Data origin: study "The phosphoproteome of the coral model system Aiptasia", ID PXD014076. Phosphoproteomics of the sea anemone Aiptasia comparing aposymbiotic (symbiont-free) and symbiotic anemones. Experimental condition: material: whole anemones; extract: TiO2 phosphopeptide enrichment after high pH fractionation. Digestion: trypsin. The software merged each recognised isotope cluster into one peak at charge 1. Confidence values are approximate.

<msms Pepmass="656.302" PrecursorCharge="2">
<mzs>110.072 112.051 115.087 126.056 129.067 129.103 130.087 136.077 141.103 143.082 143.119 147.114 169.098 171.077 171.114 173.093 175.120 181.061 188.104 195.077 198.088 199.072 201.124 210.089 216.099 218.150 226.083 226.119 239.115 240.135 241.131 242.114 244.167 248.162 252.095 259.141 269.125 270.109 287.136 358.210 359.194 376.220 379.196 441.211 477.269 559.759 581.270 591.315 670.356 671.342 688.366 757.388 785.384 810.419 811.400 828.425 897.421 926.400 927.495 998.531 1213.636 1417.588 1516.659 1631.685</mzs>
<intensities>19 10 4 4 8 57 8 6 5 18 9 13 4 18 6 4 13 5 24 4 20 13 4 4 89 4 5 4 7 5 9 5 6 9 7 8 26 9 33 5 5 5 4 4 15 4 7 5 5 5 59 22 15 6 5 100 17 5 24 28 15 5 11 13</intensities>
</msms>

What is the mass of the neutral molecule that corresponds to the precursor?
Applying (m/z − 1.00728) × 2 yields 1310.589 Da.

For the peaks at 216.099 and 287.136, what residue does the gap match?
For a gap of 71.037, the match is alanine (A), with residue mass 71.037.

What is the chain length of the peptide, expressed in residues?
Length: 12 residues.

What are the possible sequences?
NTAVAS(ph)PNTQTK
Posterior probability: 99%

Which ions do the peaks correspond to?
147.11: y1
248.16: y2
376.22: y3
477.27: y4
591.32: y5
688.37: y6
926.40: y8
216.10: b2
287.14: b3
129.10: y1-H2O
130.09: y1-NH3
358.21: y3-H2O
359.19: y3-NH3
670.36: y6-H2O
671.34: y6-NH3
757.39: y7-H3PO4
379.20: y7-H3PO4^2
828.43: y8-H3PO4
927.50: y9-H3PO4
998.53: y10-H3PO4
198.09: b2-H2O
199.07: b2-NH3
269.13: b3-H2O
270.11: b3-NH3
188.10: a2
259.14: a3
143.12: AV-CO internal
171.11: AV internal
173.09: TA internal
441.21: PNTQ internal